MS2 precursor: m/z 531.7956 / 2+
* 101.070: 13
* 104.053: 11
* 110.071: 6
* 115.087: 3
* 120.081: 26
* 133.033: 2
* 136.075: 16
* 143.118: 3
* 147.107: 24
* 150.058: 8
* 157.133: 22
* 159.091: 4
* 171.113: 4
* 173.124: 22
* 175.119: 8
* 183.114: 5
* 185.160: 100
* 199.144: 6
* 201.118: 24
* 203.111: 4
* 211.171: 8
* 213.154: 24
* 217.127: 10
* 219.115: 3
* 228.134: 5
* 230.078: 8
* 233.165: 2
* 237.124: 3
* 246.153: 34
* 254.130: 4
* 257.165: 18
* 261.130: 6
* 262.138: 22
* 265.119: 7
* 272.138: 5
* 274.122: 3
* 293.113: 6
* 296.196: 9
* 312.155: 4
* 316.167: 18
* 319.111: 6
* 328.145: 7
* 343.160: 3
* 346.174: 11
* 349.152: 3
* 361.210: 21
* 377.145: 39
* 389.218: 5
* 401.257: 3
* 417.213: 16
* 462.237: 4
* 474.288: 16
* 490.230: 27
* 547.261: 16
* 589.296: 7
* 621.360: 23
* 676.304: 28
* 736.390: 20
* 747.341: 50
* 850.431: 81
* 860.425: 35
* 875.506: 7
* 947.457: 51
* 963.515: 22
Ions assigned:
y2: 262.138
y3: 361.210
y4: 474.288
y5: 621.360
y6: 736.390
y7: 850.431
y8: 963.515
b5: 589.296
y7-NH3++: 417.213
int LND: 343.160
int NDF: 377.145
int LNDF: 490.230
Imm-F: 120.081
First choice: VLNDFLVDK (near certain)
Modifications: none; Precursor mass error: +0.9 ppm; Explained intensity: 32%; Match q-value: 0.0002; Measured neutral mass: 1061.577 Da

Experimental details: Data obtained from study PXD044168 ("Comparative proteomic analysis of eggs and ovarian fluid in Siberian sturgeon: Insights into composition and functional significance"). Source organism: Acipenser baerii. Cleavage enzyme: trypsin. Mass spectrometer: Orbitrap Exploris 480.